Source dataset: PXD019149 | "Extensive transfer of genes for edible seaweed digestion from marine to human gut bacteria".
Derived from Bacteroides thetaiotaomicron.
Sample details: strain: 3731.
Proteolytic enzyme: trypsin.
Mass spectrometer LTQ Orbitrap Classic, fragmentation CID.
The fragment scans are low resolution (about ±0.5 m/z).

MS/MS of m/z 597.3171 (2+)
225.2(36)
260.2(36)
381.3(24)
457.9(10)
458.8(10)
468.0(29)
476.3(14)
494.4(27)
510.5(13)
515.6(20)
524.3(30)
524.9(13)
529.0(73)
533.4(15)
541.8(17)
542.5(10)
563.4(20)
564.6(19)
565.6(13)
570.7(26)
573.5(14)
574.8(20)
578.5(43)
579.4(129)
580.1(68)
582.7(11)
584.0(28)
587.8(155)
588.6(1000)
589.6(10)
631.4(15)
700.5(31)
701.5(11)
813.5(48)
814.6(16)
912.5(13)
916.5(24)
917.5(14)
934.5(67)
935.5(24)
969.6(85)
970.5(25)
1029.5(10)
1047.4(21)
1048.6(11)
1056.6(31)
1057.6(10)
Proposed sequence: HSGVIHSSELK
Confidence: almost certain
Lower-ranked matches: none close
Mods: none
Chemical formula: C51H84N16O17
Monoisotopic mass: 1192.6200 Da
Order not fixed by the main ion series: G3-V4, S7-E9
Labelled peaks:
225.2: b(2)
260.2: y(2)
381.3: b(4)
494.4: b(5)
529.0: y(10) 2+
563.4: y(5)
588.6: p-H2O 2+
813.5: y(7)
814.6: y(7) M+1
916.5: b(9)-H2O
917.5: b(9)-H2O M+1
934.5: b(9)
935.5: b(9) M+1
969.6: y(9)
970.5: y(9) M+1
1047.4: b(10)
1048.6: b(10) M+1
1056.6: y(10)
1057.6: y(10) M+1